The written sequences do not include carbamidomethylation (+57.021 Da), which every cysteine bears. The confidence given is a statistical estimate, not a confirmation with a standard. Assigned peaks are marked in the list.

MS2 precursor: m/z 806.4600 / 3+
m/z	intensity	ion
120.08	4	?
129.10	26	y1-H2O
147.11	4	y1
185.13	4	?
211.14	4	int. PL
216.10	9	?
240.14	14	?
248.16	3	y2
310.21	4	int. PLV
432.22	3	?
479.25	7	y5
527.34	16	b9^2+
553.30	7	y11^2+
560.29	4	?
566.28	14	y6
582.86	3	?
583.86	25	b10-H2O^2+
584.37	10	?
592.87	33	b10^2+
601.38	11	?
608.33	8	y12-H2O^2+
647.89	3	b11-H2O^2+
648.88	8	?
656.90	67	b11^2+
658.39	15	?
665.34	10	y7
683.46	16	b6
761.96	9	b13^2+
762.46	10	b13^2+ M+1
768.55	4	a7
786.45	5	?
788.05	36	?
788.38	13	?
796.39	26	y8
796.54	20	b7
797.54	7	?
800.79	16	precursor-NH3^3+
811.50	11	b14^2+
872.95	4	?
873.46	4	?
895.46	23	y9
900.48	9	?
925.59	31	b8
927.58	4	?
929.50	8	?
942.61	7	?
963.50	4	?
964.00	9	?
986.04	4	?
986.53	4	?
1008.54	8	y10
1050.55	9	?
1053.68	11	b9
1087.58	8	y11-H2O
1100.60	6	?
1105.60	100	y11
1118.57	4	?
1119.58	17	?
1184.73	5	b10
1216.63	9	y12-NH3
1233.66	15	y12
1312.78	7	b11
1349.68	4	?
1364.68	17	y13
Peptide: RKVSLVLEKMQPLVMVSSGSTK, 99%
Modified residues: none
Chemical formula: C105H189N29O31S2
Calculated monoisotopic mass: 2416.3546 Da
Mass error: +1.5 ppm
Cleavages seen: 14 of 21
Protein: Cingulin (CGN, Q9P2M7)
Neutral mass: 2416.358 Da
Residues whose order the peaks leave open: R1-V6, S18-S20

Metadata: Material from Homo sapiens was analysed. The protease here was trypsin. Fragmentation mode: HCD.